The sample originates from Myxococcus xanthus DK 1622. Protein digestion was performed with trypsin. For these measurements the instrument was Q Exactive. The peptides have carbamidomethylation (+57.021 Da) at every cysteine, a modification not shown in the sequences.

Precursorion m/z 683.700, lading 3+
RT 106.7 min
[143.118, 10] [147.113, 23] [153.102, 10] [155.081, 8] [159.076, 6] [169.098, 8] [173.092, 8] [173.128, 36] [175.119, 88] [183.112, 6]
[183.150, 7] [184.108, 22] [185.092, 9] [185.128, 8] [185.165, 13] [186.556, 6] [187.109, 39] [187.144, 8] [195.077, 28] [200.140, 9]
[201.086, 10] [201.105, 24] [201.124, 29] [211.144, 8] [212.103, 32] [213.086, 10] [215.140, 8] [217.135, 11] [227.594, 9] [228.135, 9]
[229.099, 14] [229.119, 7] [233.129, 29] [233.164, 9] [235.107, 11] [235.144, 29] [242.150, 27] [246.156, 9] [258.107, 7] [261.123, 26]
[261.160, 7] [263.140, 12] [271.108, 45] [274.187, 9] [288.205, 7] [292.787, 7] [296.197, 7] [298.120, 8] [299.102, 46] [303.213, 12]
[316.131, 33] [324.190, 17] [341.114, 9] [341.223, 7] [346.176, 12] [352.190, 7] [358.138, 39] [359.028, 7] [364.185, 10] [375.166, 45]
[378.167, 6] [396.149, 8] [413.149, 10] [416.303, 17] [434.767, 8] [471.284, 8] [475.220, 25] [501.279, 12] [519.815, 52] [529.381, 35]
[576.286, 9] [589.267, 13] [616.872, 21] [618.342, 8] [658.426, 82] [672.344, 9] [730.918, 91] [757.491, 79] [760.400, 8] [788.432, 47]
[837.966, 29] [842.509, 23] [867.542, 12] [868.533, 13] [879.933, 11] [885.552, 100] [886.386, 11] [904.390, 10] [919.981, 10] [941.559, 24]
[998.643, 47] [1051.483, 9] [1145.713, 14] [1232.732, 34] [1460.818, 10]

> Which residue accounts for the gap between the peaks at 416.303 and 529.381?
The spacing of 113.078 matches leucine or isoleucine (L/I), whose residue mass is 113.084.

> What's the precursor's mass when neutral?
Using (m/z − 1.00728) × 3, the mass is 2048.078 Da.

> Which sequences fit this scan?
NPYVDPMSFLQVELLKR
Match confidence: 0.99

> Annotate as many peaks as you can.
- 175.119: y1
- 303.213: y2
- 416.303: y3
- 529.381: y4
- 658.426: y5
- 757.491: y6
- 885.552: y7
- 998.643: y8
- 1145.713: y9
- 1232.732: y10
- 616.872: y10^2
- 1460.818: y12
- 730.918: y12^2
- 788.432: y13^2
- 837.966: y14^2
- 212.103: b2
- 375.166: b3
- 589.267: b5
- 904.390: b8
- 200.140: y3-NH3^2
- 867.542: y7-H2O
- 868.533: y7-NH3
- 434.767: y7-NH3^2
- 195.077: b2-NH3
- 358.138: b3-NH3
- 886.386: b8-H2O
- 184.108: a2
- 185.092: DP-CO internal
- 201.105: PM-CO internal
- 201.124: VE-CO internal
- 213.086: DP internal
- 228.135: QV internal
- 229.099: PM internal
- 229.119: VE internal
- 233.129: PY-CO internal
- 233.164: FL-CO internal
- 235.107: SF internal
- 235.144: YV-CO internal
- 242.150: LQ internal
- 261.123: PY internal
- 261.160: FL internal
- 263.140: YV internal
- 298.120: PMS-H2O internal
- 316.131: PMS internal
- 378.167: YVD internal
- 475.220: PYVD internal
- 576.286: PMSFL internal

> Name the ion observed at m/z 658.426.
The peak at m/z 658.426 is assigned to y5, which represents the last 5 residues (ELLKR), charge 1+.

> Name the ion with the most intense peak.
The peak at m/z 885.552 is y7: the last 7 residues (QVELLKR), charge 1+.